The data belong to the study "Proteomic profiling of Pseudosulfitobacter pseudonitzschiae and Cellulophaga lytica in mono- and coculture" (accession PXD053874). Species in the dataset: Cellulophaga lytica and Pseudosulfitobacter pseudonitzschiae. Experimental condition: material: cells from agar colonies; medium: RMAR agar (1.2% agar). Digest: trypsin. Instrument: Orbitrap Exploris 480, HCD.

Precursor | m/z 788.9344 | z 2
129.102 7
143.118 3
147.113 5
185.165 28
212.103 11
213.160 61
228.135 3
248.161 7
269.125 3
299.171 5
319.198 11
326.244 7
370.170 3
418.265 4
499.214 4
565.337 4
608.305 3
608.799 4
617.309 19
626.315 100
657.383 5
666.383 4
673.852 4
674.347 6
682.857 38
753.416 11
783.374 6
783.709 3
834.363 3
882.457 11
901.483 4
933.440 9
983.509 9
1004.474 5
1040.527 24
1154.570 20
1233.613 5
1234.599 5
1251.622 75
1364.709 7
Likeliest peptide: LVLPNGTESTFVATK 0.99
Precursor error: +2.2 ppm
Cleavages seen: 13 of 14
Protein match: Amidohydrolase (Celly_0272, F0RH69)
Residues: 508-522
Ions assigned: 129.102 y1-18 | 147.113 y1 | 185.165 a2 | 212.103 int. PN | 213.160 b2 | 248.161 y2 | 269.125 int. PNG | 319.198 y3 | 326.244 b3 | 370.170 int. PNGT | 418.265 y4 | 499.214 int. PNGTE | 565.337 y5 | 617.309 y12-18^2+ | 626.315 y12^2+ | 666.383 y6 | 673.852 y13-18^2+ | 674.347 y13-17^2+ | 682.857 y13^2+ | 753.416 y7 | 882.457 y8 | 983.509 y9 | 1040.527 y10 | 1154.570 y11 | 1233.613 y12-18 | 1234.599 y12-17 | 1251.622 y12 | 1364.709 y13